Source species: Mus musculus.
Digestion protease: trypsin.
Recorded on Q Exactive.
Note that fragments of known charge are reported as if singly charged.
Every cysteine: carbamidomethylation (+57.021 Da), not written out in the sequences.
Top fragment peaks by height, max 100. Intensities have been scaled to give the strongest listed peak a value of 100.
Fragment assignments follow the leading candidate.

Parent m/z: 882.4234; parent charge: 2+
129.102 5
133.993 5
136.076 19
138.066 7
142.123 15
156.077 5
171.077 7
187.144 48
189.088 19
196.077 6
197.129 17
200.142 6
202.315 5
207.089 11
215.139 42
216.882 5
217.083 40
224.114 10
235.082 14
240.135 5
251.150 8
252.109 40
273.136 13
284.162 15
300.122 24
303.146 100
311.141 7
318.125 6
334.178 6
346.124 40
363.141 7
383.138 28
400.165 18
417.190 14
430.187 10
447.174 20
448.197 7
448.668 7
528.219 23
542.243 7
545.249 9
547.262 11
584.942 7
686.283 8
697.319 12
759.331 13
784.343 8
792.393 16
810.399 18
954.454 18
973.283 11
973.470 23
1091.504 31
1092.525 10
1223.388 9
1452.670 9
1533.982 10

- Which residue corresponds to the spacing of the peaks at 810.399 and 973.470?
  The gap amounts to 163.071; the matching residue is tyrosine (Y) at residue mass 163.063.

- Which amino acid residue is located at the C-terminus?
  F = phenylalanine.

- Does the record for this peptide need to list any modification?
  Negative.

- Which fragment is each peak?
  y2: 303.146
y3: 417.190
y4: 545.249
y7: 954.454
y8: 1091.504
b2: 215.139
b7: 810.399
b8: 973.470
y3-NH3: 400.165
y4-NH3: 528.219
b2-H2O: 197.129
b3-H2O: 284.162
b5-H2O: 542.243
b7-H2O: 792.393
a2: 187.144
TS-H2O internal: 171.077
TS internal: 189.088
SE internal: 217.083
NH-CO internal: 224.114
LH internal: 251.150
NH internal: 252.109
YF internal: 311.141
SEE internal: 346.124
TSEE internal: 447.174
HYF internal: 448.197
immonium Y: 136.076

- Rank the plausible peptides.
  ITSEELHYFVQNHF
Assignment confidence: 99%
Alternatives: nothing close